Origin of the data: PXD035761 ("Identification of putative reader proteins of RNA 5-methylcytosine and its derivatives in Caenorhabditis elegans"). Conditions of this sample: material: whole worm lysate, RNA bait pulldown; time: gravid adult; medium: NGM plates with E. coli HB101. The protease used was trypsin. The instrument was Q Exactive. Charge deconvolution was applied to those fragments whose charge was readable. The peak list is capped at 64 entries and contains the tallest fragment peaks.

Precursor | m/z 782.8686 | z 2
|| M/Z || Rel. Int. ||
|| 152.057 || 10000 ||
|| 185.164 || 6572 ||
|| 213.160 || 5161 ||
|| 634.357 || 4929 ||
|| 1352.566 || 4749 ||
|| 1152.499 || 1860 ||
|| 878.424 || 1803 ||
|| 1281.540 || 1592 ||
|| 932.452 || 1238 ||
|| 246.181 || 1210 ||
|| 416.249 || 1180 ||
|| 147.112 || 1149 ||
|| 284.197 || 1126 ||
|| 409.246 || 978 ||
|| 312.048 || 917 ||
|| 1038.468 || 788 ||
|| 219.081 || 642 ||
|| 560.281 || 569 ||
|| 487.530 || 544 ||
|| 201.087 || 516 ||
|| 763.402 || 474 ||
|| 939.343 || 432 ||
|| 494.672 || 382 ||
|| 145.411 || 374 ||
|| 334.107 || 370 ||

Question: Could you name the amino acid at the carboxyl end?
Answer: Lysine [K].

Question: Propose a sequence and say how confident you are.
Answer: {"VLAENC(+57.02)DEPQYVK": "99%"}

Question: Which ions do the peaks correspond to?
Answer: 147.112 [y1]; 185.164 [a2]; 201.087 [int. AE]; 213.160 [b2]; 246.181 [y2]; 284.197 [b3]; 409.246 [y3]; 634.357 [y5]; 763.402 [y6]; 878.424 [y7]; 1038.468 [y8]; 1152.499 [y9]; 1281.540 [y10]; 1352.566 [y11]

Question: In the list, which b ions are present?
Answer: b2 and b3.

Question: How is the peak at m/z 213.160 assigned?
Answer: The peak at m/z 213.160 belongs to b2, i.e. the first 2 residues (VL), charge 1+.

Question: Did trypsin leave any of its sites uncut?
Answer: None were missed.

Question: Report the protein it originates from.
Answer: Small ribosomal subunit protein eS12 (rps-12, P49196), residues 59 to 71.